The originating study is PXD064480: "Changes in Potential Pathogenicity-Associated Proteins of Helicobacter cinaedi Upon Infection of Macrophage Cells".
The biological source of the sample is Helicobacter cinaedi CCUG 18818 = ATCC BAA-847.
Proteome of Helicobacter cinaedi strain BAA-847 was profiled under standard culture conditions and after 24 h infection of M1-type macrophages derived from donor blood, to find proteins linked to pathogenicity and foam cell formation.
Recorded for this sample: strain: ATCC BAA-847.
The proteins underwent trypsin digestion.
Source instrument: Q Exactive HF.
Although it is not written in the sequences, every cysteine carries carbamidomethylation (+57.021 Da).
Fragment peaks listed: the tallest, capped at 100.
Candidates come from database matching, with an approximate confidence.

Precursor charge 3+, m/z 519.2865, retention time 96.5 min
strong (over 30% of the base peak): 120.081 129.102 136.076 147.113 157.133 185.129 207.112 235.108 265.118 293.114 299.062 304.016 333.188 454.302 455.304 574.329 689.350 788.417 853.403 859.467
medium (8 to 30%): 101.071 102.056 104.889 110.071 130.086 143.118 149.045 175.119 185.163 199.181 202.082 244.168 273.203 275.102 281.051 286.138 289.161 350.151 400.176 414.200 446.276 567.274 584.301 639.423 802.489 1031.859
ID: IANDVAIAVDQLGTR, probability 99%
Modifications: none
Molecular formula: C66H114N20O23
Calculated mass: 1554.8366 Da
Precursor error: +0.7 ppm
Backbone bonds with an ion: 10 of 14
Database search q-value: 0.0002
Neutral mass: 1554.838 Da
Residues whose order the peaks leave open: I1-A2, N3-D4, V5-A6, G13-T14
Peak annotations: 689.350 [y6]; 157.133 [a2]; 574.329 [y5]; 333.188 [y3]; 859.467 [y8]; 185.129 [b2]; 788.417 [y7]; 446.276 [y4]; 175.119 [y1]; 584.301 [b6]; 286.138 [internal DVA]; 414.200 [b4]; 567.274 [b6-NH3]; 101.071 [immonium Q]